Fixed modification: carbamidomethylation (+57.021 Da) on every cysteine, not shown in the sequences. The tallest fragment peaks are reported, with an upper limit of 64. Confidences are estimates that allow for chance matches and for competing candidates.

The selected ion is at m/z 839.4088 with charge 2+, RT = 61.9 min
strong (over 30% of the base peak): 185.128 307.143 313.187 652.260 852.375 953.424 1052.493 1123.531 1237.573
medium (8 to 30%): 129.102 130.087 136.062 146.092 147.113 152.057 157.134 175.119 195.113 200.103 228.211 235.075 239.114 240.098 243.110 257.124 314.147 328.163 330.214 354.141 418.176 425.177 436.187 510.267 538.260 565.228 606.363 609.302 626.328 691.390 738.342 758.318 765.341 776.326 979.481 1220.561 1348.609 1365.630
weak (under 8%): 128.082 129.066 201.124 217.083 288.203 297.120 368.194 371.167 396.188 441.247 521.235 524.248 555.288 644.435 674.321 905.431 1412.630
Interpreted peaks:
  147.11 y(1)
  307.14 y(2)
  436.19 y(3)
  565.23 y(4)
  652.26 y(5)
  765.34 y(6)
  852.38 y(7)
  953.42 y(8)
  1052.49 y(9)
  1123.53 y(10)
  1237.57 y(11)
  1365.63 y(12)
  185.13 b(2)
  313.19 b(3)
  441.25 b(4)
  555.29 b(5)
  626.33 b(6)
  129.10 y(1)-H2O
  130.09 y(1)-NH3
  418.18 y(3)-H2O
  1348.61 y(12)-NH3
  738.34 y(13)-H2O²⁺
  538.26 b(5)-NH3
  609.30 b(6)-NH3
  157.13 a(2)
  200.10 internal AQ
  201.12 internal VT
  217.08 internal SE
  243.11 internal QN
  257.12 internal QQ
  314.15 internal QNA
  328.16 internal AQQ
  371.17 internal QQN
Likeliest peptide: LAQQNAVTSLSEECK - 99%
Modified residues: only the fixed ones | Theoretical neutral mass: 1676.8039 Da | Intensity explained: 69% | Bonds covered: 13 of 14 | Source protein: Protein-tyrosine kinase 2-beta (PTK2B, Q14289) | Position in protein: 959-973 | Measured neutral mass: 1676.803 Da | Order not fixed by the main ion series: L1-A2

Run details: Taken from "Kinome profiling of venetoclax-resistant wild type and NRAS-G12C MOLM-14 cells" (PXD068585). Source species: Homo sapiens. Sample details: strain: MOLM-14; material: cells; genotype: NRAS G12C; extract: multiplexed kinase inhibitor bead enrichment. Digestion enzyme: trypsin. Instrument used: Q Exactive HF. Fragmentation used: HCD.